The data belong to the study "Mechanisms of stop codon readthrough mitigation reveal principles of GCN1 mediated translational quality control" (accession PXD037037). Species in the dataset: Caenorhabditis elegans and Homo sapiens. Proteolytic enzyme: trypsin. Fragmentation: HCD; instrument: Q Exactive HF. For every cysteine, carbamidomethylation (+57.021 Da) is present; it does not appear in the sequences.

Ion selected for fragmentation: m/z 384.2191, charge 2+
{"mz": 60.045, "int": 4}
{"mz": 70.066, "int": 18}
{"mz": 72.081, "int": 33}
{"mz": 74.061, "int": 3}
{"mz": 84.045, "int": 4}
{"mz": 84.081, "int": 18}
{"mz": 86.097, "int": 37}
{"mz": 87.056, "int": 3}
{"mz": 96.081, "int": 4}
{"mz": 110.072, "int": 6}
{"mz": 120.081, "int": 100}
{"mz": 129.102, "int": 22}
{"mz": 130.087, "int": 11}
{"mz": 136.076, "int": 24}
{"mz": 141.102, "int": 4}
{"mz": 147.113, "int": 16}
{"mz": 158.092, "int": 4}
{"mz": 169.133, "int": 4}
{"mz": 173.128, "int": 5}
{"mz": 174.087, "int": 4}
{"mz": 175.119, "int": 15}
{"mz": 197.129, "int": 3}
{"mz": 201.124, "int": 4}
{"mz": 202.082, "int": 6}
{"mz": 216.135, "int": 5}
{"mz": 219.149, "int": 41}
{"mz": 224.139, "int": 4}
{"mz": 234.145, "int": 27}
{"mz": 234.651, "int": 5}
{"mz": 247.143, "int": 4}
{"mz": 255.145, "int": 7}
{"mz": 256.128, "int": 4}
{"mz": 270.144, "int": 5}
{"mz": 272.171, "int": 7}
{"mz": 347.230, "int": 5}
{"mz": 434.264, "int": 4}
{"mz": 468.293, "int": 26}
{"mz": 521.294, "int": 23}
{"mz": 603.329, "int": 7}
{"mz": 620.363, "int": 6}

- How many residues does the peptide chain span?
  7 residues long.

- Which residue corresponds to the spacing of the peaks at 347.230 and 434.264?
  Delta = 87.034; match: serine (S) (residue mass 87.032).

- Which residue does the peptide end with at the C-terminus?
  Lysine (K)

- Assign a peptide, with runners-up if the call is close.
  1. FVSSISK (almost certain)

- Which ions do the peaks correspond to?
  147.113 -> y1, 234.145 -> y2, 347.230 -> y3, 434.264 -> y4, 521.294 -> y5, 620.363 -> y6, 247.143 -> b2, 129.102 -> y1-H2O, 130.087 -> y1-NH3, 216.135 -> y2-H2O, 219.149 -> a2, 173.128 -> SI-CO internal, 201.124 -> SI internal, 60.045 -> immonium S, 72.081 -> immonium V, 84.081 -> immonium K-NH3, 86.097 -> immonium L/I, 120.081 -> immonium F

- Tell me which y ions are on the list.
  y1, y2, y3, y4, y5 and y6.

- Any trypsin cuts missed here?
  Missed sites: 0.